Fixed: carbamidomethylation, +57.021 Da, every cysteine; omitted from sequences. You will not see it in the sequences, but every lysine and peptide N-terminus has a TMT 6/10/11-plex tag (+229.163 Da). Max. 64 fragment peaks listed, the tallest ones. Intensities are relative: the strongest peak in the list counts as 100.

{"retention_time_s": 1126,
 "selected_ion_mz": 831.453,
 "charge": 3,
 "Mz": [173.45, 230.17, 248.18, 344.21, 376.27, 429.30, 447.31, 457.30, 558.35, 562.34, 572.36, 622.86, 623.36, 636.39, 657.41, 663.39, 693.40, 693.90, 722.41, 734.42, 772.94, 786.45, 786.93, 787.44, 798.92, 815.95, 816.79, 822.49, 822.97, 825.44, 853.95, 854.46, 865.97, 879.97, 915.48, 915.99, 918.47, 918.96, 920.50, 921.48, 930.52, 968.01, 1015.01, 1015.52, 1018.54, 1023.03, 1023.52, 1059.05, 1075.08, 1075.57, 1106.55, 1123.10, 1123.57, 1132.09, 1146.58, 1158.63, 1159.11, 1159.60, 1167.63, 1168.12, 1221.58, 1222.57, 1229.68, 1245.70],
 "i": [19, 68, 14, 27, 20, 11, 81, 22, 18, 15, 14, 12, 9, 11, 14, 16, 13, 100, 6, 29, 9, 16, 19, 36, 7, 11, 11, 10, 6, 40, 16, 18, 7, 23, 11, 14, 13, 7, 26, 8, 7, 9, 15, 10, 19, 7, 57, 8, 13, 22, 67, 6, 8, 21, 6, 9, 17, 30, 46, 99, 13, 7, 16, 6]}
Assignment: NLTVEKQDGEGEATDAK
P(correct): 99%
Alternatives: n/a
Formula: C97[13C]12H181N24[15N]3O38
Monoisotopic mass: 2491.3374 Da
Bond coverage: 15 of 16
Measured neutral mass: 2491.337 Da
Order not shown by the fragments: G11-E12
Annotation:
230.17  whole tag
344.21  b1
376.27  y1
429.30  a2
447.31  y2
457.30  b2
558.35  b3
562.34  y3
572.36  b6^2
636.39  b7^2
657.41  b4
663.39  y4
693.90  b8^2
722.41  b9^2
734.42  y5
786.45  b5
786.93  b10^2
787.44  b10^2 isotope
825.44  prec-H2O^3
853.95  y12^2
879.97  b12^2
915.48  b13^2
915.99  b13^2 isotope
918.47  y13^2
920.50  y7
968.01  y14^2
1015.01  b15-NH3^2
1018.54  y15^2
1023.52  b15^2
1059.05  b16^2
1075.08  y16^2
1075.57  y16^2 isotope
1106.55  y9
1221.58  y10

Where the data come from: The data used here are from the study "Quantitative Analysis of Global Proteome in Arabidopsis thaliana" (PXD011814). Organism(s): Arabidopsis thaliana. Conditions of this sample: material: seedling. Peptides were produced with trypsin as the protease. Mass spectrometer: Q Exactive. Fragmentation method: HCD.